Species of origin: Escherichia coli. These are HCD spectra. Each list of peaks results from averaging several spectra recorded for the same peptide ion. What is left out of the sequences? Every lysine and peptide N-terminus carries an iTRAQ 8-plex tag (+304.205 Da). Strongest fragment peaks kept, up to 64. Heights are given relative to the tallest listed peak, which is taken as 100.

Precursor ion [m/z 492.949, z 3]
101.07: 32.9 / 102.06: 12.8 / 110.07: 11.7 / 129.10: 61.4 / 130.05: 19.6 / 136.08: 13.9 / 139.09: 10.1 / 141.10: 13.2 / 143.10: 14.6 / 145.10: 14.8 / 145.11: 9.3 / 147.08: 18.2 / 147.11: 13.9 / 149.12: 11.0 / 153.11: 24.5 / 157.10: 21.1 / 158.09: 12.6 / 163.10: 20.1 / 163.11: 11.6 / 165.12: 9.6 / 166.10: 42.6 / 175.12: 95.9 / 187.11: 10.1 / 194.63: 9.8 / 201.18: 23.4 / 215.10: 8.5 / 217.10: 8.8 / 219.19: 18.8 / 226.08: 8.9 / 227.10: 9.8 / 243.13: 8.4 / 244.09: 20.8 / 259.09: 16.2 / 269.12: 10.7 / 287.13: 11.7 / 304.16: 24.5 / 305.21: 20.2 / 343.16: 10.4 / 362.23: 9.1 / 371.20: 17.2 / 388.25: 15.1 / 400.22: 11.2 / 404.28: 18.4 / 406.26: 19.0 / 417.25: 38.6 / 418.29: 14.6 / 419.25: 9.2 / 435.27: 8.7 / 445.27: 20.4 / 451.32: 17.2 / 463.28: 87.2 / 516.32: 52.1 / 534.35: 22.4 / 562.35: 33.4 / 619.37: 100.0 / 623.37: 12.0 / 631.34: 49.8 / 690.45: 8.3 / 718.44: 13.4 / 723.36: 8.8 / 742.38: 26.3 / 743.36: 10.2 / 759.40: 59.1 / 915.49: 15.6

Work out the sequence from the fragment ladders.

The neutral mass of the precursor (m/z 492.949, 3+) is 1475.825 Da.

y ladder from the C-terminus, baseline water + proton = 19.018:
y1 175.12: +156.10 = R
y2 304.16: +129.04 = E
y3 417.25: +113.09 = L/I
y4 516.32: +99.07 = V
y5 631.34: +115.02 = D
y6 759.40: +128.06 = Q
y ion 915.49: +156.09 = perhaps R, or G + V (order unknown)
What is left from the last y ion to MH+: 561.34 = perhaps R + T, after taking off the terminal +304.21 (order unknown)

b-ion series, N-terminus onward, starting at 1.007 (a proton):
b1 406.26: +405.25 = T with the terminal +304.21
b2 463.28: +57.02 = G
b3 562.35: +99.07 = V
b4 619.37: +57.02 = G
b5 718.44: +99.07 = V

The matching peptide is TGVGVQDVLER; 1475.825 Da is its calculated mass. The ladders do not distinguish L from I.

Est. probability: 99%
Fragment ions: 101.07 [immonium Q], 102.06 [immonium E], 129.10 [internal GV-CO], 157.10 [internal GV], 158.09 [y1-NH3], 175.12 [y1], 187.11 [internal DV-CO], 215.10 [internal DV], 243.13 [internal LE], 244.09 [internal QD], 287.13 [y2-NH3], 304.16 [y2], 305.21 [intact tag], 343.16 [internal VQD], 371.20 [y6-H2O^2], 400.22 [y3-NH3], 406.26 [b1], 417.25 [y3], 445.27 [b2-H2O], 463.28 [b2], 516.32 [y4], 534.35 [a3], 562.35 [b3], 619.37 [b4], 631.34 [y5], 690.45 [a5], 718.44 [b5], 742.38 [y6-NH3], 759.40 [y6], 915.49 [y8]